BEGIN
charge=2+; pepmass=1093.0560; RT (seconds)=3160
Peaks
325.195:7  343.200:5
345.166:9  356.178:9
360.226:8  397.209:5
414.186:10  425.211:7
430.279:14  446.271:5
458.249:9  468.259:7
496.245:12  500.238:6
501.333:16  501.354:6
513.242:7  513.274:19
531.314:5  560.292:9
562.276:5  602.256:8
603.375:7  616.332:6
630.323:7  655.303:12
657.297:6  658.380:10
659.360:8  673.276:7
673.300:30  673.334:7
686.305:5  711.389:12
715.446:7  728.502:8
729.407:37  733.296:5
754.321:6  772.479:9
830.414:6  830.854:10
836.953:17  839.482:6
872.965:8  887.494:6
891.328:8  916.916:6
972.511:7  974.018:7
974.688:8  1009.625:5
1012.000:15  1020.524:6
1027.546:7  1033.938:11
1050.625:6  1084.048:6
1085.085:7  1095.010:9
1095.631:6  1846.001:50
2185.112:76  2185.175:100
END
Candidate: QLEAAC[Carbamidomethyl]PGVVSC[Carbamidomethyl]ADILALAAR
Conf.: 0.60
Not ruled out: nothing close
Neutral mass: 2184.097 Da
Peaks accounted for:
430.279 → y4
513.274 → b5
673.300 → b6
1020.524 → y20-17^2
425.211 → b4-17
496.245 → b5-17
343.200 → a3
1084.048 → parent-18^2
2185.112 → parent

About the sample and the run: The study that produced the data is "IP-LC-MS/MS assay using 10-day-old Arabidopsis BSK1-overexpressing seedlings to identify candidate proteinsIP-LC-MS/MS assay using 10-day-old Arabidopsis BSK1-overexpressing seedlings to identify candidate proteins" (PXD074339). Sample origin: Arabidopsis thaliana. Sample conditions: material: seedlings; time: 10 days; extract: anti-GFP immunoprecipitation. Digestion: trypsin. MS2 spectra: CID, acquired on timsTOF Pro.